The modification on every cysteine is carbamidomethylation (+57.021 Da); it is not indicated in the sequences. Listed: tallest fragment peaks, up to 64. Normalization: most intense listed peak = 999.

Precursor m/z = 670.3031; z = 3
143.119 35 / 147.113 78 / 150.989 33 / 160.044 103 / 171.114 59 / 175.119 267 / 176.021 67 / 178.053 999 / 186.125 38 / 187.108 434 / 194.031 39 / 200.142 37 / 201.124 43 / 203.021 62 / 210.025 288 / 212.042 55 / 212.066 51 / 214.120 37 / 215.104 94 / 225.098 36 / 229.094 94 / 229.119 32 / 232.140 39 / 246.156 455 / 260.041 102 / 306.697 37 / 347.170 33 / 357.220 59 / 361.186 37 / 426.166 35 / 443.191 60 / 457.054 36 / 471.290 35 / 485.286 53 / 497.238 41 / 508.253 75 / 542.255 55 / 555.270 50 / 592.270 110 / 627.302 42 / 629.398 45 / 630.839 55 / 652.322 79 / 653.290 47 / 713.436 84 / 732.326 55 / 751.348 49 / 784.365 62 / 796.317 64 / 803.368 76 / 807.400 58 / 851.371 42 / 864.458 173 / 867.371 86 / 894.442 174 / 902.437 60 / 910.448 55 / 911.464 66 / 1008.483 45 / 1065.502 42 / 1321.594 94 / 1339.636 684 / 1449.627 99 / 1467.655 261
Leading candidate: DVNNVENDTNSGNKFDAR, 0.99
PTMs: none
Monoisotopic mass: 2007.8882 Da
Precursor mass error: -0.4 ppm
Intensity explained: 34%
Bonds covered: 11 of 17
Species: Saccharomyces cerevisiae
Residues whose order the peaks leave open: D1-V2, E6-D8, G12-K14
Peak assignments: 175.119 [y1]; 187.108 [a2]; 215.104 [b2]; 246.156 [y2]; 361.186 [y3]; 426.166 [b4-NH3]; 443.191 [b4]; 508.253 [y4]; 542.255 [b5]; 555.270 [y10++]; 653.290 [b6-H2O]; 807.400 [y7]; 894.442 [y8]; 1008.483 [y9]; 1321.594 [y12-NH3]; 1449.627 [y13-H2O]; 1467.655 [y13]

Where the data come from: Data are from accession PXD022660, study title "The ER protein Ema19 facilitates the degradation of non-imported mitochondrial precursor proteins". Species listed for the study: Chlamydomonas reinhardtii and Saccharomyces cerevisiae. Experimental condition: material: cell lysate; medium: full medium with 2% glucose; extract: GFP-Trap co-immunoprecipitation, on-bead tryptic digest. The digesting enzyme was trypsin. Instrument = Q Exactive HF. Where isotope peaks gave a fragment's charge, it was converted to its singly charged m/z.